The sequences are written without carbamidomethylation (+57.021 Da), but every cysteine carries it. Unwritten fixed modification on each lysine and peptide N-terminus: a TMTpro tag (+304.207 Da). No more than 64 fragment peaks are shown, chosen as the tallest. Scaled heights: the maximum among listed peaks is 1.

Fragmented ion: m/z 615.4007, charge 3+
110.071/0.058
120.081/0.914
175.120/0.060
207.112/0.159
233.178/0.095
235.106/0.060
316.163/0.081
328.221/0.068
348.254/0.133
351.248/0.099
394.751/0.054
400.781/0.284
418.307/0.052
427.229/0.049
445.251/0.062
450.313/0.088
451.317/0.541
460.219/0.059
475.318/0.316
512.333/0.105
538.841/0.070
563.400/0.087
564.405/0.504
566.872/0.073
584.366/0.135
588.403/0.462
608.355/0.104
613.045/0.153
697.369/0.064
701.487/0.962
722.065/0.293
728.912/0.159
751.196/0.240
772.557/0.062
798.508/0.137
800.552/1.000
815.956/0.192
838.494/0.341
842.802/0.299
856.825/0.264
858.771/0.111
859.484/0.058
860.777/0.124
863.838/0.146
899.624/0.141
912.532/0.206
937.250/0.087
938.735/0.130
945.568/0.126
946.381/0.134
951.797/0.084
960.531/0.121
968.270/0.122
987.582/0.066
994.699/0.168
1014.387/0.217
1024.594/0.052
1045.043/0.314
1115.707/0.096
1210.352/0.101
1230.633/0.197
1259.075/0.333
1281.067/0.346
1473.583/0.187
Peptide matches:
1) LGILVVFSFIK (prob. 0.99)
Mods: only the fixed ones
Elemental formula: C79[13C]14H152N14[15N]4O19
Calculated monoisotopic mass: 1843.1832 Da
Cleavages seen: 8 of 10
From protein: Protein TEX261 (TEX261, Q6UWH6)
Position in protein: 175-185
Observed mass: 1843.180 Da
Residues the ladder does not order: L1-G2, S8-F9
Peak assignments: 451.317 [y1] | 564.405 [y2] | 798.508 [y4] | 945.568 [y5] | 475.318 [b2] | 588.403 [b3] | 701.487 [b4] | 800.552 [b5] | 899.624 [b6] | 1115.707 [b8-H2O] | 772.557 [a5] | 207.112 [internal-FS-CO] | 235.106 [internal-FS] | 120.081 [imm(F)]

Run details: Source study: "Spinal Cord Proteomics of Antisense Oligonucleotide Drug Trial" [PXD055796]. The sample was taken from Homo sapiens. Sample conditions: run type: fraction series; material: spinal cord tissue; extract: high-pH reversed-phase peptide fraction; fraction: 86. Digestion enzyme: trypsin. Acquisition details: instrument Orbitrap Astral, fragmentation HCD.